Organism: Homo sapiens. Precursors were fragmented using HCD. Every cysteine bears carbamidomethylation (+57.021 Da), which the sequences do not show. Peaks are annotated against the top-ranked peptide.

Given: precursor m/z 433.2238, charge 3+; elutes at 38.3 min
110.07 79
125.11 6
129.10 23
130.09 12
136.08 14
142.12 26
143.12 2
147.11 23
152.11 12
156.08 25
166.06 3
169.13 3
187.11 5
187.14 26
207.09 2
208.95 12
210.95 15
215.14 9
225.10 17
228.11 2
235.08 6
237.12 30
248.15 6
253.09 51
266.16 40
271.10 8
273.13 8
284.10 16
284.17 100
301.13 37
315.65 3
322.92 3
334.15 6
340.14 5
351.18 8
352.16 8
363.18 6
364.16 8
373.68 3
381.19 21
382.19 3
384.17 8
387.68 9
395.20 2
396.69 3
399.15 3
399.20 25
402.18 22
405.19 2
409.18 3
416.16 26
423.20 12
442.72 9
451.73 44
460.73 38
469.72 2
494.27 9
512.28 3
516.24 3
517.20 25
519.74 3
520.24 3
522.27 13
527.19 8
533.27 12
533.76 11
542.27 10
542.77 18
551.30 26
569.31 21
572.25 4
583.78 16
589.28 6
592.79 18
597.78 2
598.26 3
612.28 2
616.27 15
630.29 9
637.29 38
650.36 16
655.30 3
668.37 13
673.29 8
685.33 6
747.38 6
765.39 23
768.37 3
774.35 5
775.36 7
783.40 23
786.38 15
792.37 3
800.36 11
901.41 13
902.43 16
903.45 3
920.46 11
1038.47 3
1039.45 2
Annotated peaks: immonium H (110.07); y1-H2O (129.10); y1-NH3 (130.09); immonium Y (136.08); y1 (147.11); a2 (187.14); b2 (215.14); internal-HD-CO (225.10); internal-HD (253.09); y2-H2O (266.16); internal-YH-CO (273.13); y2 (284.17); internal-YH (301.13); b5²⁺ (315.65); internal-HDV (352.16); y3-H2O (381.19); internal-TYH-H2O (384.17); y3 (399.20); internal-TYH (402.18); internal-HDVG (409.18); internal-YHD (416.16); internal-GLN[Deamidated]H (423.20); y8-H2O²⁺ (451.73); y8²⁺ (460.73); y4-H2O (494.27); y4 (512.28); internal-TYHD (517.20); y9²⁺ (542.27); y5 (569.31); y10-H2O²⁺ (583.78); y10²⁺ (592.79); b5-H2O (612.28); b5 (630.29); y6 (668.37); y7-H2O (765.39); b7-H2O (768.37); y7 (783.40); b7 (786.38); y8 (920.46)
Proposed peptides:
1. LTYHDVGLN[Deamidated]HK (high, 99%)
PTMs: deamidation on N9
Elemental formula: C58H88N16O18
Theoretical neutral mass: 1296.6463 Da
Mass error: +2.6 ppm
Share of listed intensity explained: 62%
Source protein: Protein NDRG4 (NDRG4, Q9ULP0)
Residues: 34-44
Order taken from the database: none